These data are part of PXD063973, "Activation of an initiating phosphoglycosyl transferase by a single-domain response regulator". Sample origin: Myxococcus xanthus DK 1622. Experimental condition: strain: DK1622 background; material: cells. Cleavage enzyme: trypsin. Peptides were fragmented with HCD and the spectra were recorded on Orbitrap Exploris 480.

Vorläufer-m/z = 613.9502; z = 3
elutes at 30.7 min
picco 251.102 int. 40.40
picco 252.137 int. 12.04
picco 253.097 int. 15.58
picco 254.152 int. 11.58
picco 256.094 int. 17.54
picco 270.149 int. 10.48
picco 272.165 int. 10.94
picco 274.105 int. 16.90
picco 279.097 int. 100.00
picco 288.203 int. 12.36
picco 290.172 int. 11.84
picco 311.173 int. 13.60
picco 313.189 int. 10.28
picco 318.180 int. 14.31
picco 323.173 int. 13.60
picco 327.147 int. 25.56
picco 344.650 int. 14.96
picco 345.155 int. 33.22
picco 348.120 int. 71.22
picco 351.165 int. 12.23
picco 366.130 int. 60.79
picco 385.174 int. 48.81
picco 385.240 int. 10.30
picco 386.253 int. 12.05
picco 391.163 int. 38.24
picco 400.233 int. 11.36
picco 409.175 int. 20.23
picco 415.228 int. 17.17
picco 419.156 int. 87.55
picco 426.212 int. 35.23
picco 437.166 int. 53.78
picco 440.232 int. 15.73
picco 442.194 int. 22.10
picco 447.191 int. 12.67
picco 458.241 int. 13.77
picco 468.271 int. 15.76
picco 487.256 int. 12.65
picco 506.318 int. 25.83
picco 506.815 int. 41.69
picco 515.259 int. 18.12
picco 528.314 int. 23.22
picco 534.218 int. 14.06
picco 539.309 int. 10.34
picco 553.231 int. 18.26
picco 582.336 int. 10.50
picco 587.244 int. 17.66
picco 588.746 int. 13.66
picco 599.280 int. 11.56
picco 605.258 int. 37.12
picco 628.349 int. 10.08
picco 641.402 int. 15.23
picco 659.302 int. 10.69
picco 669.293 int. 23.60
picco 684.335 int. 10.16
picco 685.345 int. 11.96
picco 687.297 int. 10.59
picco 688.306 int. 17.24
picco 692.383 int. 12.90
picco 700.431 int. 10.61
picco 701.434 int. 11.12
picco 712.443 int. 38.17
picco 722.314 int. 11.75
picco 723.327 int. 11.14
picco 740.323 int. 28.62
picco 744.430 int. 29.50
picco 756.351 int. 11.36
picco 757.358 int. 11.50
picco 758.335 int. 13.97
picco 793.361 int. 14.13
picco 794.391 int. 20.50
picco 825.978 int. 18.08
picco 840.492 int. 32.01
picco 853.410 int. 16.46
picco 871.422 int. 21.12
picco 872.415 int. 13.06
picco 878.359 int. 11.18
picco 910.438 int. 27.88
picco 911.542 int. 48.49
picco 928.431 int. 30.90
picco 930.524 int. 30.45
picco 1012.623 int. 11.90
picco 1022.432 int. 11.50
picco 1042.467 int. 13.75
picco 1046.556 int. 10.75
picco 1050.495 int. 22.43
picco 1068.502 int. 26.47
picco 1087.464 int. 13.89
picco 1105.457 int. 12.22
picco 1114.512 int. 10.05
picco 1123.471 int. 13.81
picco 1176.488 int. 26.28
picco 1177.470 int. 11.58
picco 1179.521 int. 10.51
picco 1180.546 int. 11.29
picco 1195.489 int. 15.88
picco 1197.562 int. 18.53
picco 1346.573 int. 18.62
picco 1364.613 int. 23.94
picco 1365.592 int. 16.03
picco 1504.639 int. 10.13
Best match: YDSAPATDGSGTALGWTVA [almost certain]
PTMs: none; Chemical formula: C80H118N20O30; Calculated monoisotopic mass: 1838.8323 Da; Intensity explained: 41%; From protein: Streptavidin (P22629); Residues: 84-102; Taxon: Streptomyces avidinii; Observed mass: 1838.829 Da; Cleavage: one end was not made by the enzyme; Residues whose order the peaks leave open: Y1-D2, T7-G9, S10-T12, A13-G15, T17-A19
Peaks accounted for:
a2: 251.102
int DSA-H2O: 256.094
y3-H2O: 272.165
int DSA: 274.105
b2: 279.097
y3: 290.172
int GWT-H2O: 327.147
int GWT: 345.155
b3-H2O: 348.120
b3: 366.130
int PATD: 385.174
a4: 409.175
b4-H2O: 419.156
b4: 437.166
int PATDG: 442.194
y4-H2O: 458.241
y5-H2O: 515.259
b5: 534.218
b6-H2O: 587.244
b6: 605.258
y6-H2O: 628.349
b7-H2O: 688.306
b9: 878.359
b12-H2O: 1105.457
b12: 1123.471
b13-H2O: 1176.488
b15-H2O: 1346.573
b15: 1364.613